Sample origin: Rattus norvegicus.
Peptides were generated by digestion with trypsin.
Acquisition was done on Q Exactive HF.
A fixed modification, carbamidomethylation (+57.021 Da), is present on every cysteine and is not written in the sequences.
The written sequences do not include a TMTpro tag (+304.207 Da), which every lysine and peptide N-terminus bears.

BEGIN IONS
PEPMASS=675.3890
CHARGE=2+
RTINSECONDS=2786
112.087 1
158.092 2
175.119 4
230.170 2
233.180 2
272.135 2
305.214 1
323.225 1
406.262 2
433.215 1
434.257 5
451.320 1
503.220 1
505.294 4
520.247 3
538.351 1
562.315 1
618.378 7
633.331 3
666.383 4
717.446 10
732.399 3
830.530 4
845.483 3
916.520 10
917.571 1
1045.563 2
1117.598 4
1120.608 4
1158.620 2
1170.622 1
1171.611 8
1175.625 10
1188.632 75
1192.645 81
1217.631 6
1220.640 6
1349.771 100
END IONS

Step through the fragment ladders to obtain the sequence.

Since the precursor at m/z 675.3890 has charge 2+, its neutral mass is 1348.763 Da.

Here is the y series, read from the C-terminus and starting from water plus a proton (19.018):
y1 175.119: +156.101 = R
y ion 433.215: +258.096 = a mass that would fit E + E
y ion 520.247: +87.032 = S
y ion 633.331: +113.084 = L/I
y ion 732.399: +99.068 = V
y ion 845.483: +113.084 = L/I
y ion 916.520: +71.037 = A
Step from the last y ion to MH+: 433.25 = E with the terminal +304.21

b series, read from the N-terminus, starting from a proton (1.007):
b1 434.257: +433.250 = E with the terminal +304.21
b2 505.294: +71.037 = A
b3 618.378: +113.084 = L/I
b4 717.446: +99.068 = V
b5 830.530: +113.084 = L/I

Sequence with mass gaps: EALVLS<gap 258.096>R. Leu and Ile weigh the same, so both are written L.

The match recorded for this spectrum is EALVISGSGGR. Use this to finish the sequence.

258.096 = GSGG (calculated 258.096)
The peptide's calculated mass is 1348.764 Da.

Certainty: 99%
Fragment assignments:
| m/z | ion |
|---|---|
| 175.119 | y1 |
| 433.215 | y5 |
| 520.247 | y6 |
| 633.331 | y7 |
| 732.399 | y8 |
| 845.483 | y9 |
| 916.520 | y10 |
| 434.257 | b1 |
| 505.294 | b2 |
| 618.378 | b3 |
| 717.446 | b4 |
| 830.530 | b5 |
| 158.092 | y1-NH3 |
| 272.135 | y3-NH3 |
| 503.220 | y6-NH3 |
| 406.262 | a1 |
| 666.383 | prec-H2O^2+ |
| 1349.771 | prec |
| 112.087 | imm. R-NH3 |
| 305.214 | whole tag |